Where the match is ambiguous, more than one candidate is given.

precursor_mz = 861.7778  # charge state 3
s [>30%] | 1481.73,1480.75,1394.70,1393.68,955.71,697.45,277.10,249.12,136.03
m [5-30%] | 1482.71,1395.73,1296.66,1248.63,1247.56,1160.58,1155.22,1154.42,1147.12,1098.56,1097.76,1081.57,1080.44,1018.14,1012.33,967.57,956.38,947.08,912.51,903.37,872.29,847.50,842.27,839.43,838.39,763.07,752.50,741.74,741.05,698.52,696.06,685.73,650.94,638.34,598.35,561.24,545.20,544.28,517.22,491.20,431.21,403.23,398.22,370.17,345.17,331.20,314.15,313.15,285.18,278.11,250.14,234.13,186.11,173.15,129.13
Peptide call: LYIGNLSENVSPTDLESLFKESK - 0.99
Theoretical neutral mass: 2582.3116 Da
Error: +0.0 ppm
Intensity explained: 61%
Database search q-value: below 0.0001
Precursor neutral mass: 2582.312 Da
Assigned peaks: 129.13 (y1-H2O), 136.03 (imm Y), 173.15 (y3-H2O++), 234.13 (y2), 249.12 (a2), 277.10 (b2), 345.17 (y3-H2O), 491.20 (y4), 544.28 (b5-NH3), 561.24 (b5), 598.35 (y10++), 638.34 (y5), 697.45 (y12++), 741.05 (y13++), 752.50 (b14++), 838.39 (y7), 839.43 (y7 isotope), 847.50 (y15++), 955.71 (y17++), 967.57 (y8), 1012.33 (y18++), 1080.44 (y9), 1081.57 (y9 isotope), 1097.76 (y20++), 1154.42 (y21++), 1296.66 (y11), 1393.68 (y12), 1394.70 (y12 isotope), 1480.75 (y13)

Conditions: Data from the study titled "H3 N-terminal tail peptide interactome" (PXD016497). Sample from Xenopus laevis. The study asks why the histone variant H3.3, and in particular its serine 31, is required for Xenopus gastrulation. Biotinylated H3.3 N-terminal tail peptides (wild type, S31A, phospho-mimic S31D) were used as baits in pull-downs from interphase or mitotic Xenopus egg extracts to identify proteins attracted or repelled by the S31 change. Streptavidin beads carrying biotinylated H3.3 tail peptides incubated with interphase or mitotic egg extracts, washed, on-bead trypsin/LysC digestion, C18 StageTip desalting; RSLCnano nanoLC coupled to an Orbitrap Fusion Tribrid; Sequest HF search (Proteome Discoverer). Recorded for this sample: material: egg extract; extract: biotinylated H3.3 N-terminal tail peptide pull-down, streptavidin beads. The sample was digested using trypsin. MS2 fragmentation method: HCD. Fragment m/z values are accurate only to about 0.5.